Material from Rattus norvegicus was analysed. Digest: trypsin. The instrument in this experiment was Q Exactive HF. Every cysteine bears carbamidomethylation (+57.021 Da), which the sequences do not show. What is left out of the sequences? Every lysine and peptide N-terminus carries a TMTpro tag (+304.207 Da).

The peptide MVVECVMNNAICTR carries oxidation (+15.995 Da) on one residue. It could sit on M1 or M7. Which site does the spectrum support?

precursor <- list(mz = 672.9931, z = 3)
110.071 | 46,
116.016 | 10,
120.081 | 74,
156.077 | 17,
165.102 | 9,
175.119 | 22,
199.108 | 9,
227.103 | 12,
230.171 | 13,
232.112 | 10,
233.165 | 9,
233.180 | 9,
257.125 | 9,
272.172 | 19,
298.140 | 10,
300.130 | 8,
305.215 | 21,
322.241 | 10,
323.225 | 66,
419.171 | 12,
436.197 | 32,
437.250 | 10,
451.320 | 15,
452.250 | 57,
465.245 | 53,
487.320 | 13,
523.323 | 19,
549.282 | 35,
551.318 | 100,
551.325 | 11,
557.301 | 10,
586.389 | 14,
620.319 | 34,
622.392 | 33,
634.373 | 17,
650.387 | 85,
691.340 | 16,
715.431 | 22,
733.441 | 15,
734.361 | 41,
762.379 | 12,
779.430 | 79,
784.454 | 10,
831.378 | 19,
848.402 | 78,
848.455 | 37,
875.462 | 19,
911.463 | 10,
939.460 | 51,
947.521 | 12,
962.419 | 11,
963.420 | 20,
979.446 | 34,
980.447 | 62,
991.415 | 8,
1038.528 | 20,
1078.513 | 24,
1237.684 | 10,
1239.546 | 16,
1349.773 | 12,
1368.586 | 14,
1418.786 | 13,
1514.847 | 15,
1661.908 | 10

The answer is M1, corresponding to M[+15.9949]VVECVMNNAICTR. It is M1, and not M7, that fits b2 at 551.318, b3 at 650.387 and b4 at 779.430.

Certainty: 99%
Assigned peaks:
175.119  y1
300.130  int NNA
305.215  tag ion
419.171  y3-17
436.197  y3
452.250  b1
487.320  b2-64
523.323  a2
549.282  y4
551.318  b2
586.389  b3-64
620.319  y5
622.392  a3
650.387  b3
715.431  b4-64
734.361  y6
779.430  b4
831.378  y7-17
848.402  y7
875.462  b5-64
911.463  a5
939.460  b5
962.419  y8-17
979.446  y8
1038.528  b6
1078.513  y9